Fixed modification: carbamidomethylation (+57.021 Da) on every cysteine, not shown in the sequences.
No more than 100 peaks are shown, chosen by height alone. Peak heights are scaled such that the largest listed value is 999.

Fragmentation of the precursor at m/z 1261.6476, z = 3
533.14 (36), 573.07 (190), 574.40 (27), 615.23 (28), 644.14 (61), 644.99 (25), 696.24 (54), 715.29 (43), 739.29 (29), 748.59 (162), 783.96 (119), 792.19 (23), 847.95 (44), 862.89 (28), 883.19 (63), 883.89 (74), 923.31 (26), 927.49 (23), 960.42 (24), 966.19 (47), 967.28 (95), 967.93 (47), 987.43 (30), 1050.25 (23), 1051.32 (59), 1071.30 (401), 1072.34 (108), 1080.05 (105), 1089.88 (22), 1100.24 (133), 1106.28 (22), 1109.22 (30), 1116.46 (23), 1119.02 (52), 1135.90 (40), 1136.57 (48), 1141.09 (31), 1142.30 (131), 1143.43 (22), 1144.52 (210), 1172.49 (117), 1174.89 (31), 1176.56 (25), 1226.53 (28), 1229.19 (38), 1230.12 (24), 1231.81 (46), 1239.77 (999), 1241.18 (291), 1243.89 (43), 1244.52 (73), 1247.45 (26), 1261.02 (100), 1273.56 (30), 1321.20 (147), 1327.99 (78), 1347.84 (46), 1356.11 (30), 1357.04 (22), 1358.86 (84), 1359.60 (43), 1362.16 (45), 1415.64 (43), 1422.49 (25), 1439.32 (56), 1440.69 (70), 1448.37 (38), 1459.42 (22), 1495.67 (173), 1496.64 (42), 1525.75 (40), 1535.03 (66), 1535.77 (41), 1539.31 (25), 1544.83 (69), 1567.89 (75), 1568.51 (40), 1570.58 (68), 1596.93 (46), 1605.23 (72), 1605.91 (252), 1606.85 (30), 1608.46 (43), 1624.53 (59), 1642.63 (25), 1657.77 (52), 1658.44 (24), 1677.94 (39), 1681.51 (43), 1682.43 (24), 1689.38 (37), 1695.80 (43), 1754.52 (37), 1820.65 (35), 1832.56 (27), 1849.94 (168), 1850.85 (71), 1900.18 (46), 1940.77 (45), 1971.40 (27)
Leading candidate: unassigned
Precursor neutral mass: 3781.921 Da

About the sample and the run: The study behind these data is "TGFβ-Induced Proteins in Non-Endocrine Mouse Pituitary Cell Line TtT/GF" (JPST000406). This sample is of Mus musculus origin. Conditions of this sample: strain: TtT/GF; material: cultured cells; silac mix: vehicle (light) and SB431542 TGFβ receptor I inhibitor (heavy); fraction: fraction 4. Proteolytic enzyme: trypsin. Data acquired on LTQ Orbitrap. Fragment masses are of low resolution, good to about 0.5 m/z.